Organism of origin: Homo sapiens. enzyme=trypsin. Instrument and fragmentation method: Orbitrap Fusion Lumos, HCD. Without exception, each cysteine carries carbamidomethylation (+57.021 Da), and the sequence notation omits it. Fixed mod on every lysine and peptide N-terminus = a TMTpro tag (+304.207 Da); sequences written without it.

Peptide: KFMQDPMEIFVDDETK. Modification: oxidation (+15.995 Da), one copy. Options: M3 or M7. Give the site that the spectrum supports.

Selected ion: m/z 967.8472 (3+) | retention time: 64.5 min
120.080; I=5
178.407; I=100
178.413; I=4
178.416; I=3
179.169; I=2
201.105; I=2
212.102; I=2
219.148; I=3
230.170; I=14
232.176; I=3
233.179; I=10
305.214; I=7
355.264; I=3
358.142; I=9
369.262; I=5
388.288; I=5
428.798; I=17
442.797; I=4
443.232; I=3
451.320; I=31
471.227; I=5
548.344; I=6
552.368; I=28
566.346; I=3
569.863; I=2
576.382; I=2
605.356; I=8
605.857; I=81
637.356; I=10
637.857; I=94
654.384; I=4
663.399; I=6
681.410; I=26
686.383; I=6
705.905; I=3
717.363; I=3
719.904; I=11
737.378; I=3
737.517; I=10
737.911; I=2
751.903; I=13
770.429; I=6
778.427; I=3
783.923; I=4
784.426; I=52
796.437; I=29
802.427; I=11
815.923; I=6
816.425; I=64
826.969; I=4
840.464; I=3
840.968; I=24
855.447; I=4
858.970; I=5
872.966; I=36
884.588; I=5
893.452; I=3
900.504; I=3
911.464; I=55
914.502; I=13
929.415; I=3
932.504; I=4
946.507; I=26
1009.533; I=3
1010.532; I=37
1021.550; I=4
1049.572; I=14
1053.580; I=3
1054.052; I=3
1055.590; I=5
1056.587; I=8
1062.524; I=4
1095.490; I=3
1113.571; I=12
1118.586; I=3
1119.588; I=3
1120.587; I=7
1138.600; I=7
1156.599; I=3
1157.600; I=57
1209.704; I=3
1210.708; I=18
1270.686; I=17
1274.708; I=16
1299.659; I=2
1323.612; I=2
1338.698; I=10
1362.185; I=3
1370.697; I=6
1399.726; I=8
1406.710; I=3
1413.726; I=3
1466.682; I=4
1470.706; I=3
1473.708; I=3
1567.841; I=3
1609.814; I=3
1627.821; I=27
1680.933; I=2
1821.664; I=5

What is seen for b(5)(2+) at 637.857, b(5) at 1274.708 and y(11) at 1627.821 fits M3 and does not fit M7. Assigned site M3: KFM[Oxidation]QDPMEIFVDDETK.

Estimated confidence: near certain
Peak identities:
mz,ion
120.080,immonium F
305.214,whole tag
358.142,internal PME
369.262,b(1)(2+)
442.797,b(2)(2+)
451.320,y(1)
471.227,internal PMEI
552.368,y(2)
637.857,b(5)(2+)
663.399,y(3)-18
681.410,y(3)
686.383,b(6)(2+)
717.363,internal PMEIFV
737.517,b(1)
751.903,b(7)(2+)
778.427,y(4)-18
796.437,y(4)
816.425,b(8)(2+)
872.966,b(9)(2+)
884.588,b(2)
893.452,y(5)-18
911.464,y(5)
946.507,b(10)(2+)
1010.532,y(6)
1157.600,y(7)
1210.708,b(5)-64
1270.686,y(8)
1274.708,b(5)
1399.726,y(9)
1567.841,b(8)-64
1609.814,y(11)-18
1627.821,y(11)
1680.933,b(9)-64